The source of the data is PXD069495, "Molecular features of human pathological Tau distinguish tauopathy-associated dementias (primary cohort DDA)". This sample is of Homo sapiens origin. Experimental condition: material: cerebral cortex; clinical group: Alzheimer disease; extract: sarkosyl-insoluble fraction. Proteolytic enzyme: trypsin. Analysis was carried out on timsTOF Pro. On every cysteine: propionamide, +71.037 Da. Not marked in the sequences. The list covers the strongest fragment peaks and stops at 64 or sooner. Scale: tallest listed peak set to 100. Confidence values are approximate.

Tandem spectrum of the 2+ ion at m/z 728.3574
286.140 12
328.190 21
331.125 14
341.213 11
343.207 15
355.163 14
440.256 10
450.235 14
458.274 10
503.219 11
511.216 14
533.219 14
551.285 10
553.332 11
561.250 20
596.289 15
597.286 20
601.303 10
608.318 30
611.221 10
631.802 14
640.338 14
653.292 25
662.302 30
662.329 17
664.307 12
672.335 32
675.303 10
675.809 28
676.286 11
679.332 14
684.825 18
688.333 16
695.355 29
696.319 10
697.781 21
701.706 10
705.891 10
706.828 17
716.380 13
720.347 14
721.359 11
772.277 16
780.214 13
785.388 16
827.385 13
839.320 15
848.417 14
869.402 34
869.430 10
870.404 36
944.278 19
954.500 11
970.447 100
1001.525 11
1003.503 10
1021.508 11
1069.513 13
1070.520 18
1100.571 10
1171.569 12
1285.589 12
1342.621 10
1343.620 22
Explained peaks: 596.289 is y(4), 695.355 is y(5), 869.402 is y(6), 970.447 is y(7), 1069.513 is y(8), 1285.589 is y(10), 1342.621 is y(11), 286.140 is b(3), 870.404 is y(6) 13C
Suggested sequence: IGDTVTCVCQFK
Estimated probability: 99%
Other possibilities: none found
Molecular formula: C62H102N16O20S2
Explained intensity: 24%
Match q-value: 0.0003
Precursor neutral mass: 1454.700 Da
Residues whose order the peaks leave open: C9-K12